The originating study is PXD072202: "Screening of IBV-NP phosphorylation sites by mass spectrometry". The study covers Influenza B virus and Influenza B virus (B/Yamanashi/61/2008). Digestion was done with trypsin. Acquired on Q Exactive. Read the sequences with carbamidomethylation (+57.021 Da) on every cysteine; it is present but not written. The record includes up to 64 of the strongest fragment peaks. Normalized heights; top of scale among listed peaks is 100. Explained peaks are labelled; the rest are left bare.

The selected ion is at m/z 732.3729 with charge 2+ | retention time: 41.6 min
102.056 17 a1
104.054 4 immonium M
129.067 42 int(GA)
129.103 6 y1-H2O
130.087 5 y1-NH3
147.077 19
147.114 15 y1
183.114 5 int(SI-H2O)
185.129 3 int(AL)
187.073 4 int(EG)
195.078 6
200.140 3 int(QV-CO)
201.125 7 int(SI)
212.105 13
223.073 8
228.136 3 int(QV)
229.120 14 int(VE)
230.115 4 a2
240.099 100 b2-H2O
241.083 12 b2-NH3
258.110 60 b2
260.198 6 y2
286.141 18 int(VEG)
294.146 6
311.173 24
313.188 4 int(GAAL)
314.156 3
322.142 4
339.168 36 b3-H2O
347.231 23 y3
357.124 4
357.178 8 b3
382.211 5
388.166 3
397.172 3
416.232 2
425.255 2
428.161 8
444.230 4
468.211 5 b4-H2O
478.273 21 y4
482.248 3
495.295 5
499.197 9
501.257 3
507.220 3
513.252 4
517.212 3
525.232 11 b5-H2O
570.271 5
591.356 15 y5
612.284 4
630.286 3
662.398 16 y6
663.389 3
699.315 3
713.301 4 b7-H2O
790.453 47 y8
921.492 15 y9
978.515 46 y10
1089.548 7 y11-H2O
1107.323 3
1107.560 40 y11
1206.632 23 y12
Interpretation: EQVEGMGAALMSIK
Confidence in the match: 99%
Mods: none
Calculated mass: 1462.7160 Da
Backbone bonds with an ion: 11 of 13
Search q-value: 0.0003
Protein: Nucleoprotein (NP, A0A6G9JWQ2)
Taxon: Influenza B
Observed mass: 1462.731 Da
Order not shown by the fragments: E1-Q2, G7-A8